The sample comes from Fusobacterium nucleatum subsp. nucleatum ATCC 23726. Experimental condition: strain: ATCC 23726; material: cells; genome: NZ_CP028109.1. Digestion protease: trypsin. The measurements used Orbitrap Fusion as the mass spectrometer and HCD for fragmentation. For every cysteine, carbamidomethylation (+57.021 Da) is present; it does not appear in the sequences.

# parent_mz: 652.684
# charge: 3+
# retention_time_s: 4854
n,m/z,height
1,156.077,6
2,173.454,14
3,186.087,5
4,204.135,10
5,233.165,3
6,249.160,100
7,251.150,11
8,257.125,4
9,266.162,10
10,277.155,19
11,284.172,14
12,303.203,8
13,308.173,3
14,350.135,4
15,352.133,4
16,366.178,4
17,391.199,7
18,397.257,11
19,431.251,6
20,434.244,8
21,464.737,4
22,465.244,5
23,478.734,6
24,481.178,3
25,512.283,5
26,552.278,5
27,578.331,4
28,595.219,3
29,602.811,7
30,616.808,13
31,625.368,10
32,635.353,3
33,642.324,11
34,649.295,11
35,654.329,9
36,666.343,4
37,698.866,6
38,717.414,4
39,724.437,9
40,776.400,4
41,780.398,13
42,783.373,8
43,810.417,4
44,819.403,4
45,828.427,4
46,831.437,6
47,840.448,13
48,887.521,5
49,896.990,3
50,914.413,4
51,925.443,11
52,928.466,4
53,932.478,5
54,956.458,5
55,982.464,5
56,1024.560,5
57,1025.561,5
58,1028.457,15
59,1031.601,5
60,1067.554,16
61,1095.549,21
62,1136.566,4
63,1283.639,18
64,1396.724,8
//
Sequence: YIFTERN[+0.9840]GIHVIDLHK - very strong
Modified residues: deamidation on N7 | Chemical formula: C90H138N24O25 | Calculated monoisotopic mass: 1955.0265 Da | Bond coverage: 11 of 15 | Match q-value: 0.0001 | Neutral mass: 1955.030 Da
Peak assignments: 249.160 [a2] | 1095.549 [b9] | 277.155 [b2] | 1067.554 [a9] | 284.172 [y2] | 616.808 [b10^2] | 840.448 [y14^2] | 780.398 [b13^2] | 925.443 [b7] | 397.257 [y3] | 251.150 [internal IH] | 266.162 [y2-H2O] | 625.368 [y5] | 724.437 [y6] | 431.251 [y7^2] | 831.437 [y14-H2O^2] | 465.244 [internal HVID] | 1031.601 [y9] | 512.283 [y4] | 982.464 [b8] | 666.343 [b11^2] | 810.417 [b6] | 828.427 [b14-NH3^2] | 366.178 [internal DLH] | 308.173 [internal GIH] | 896.990 [y15^2]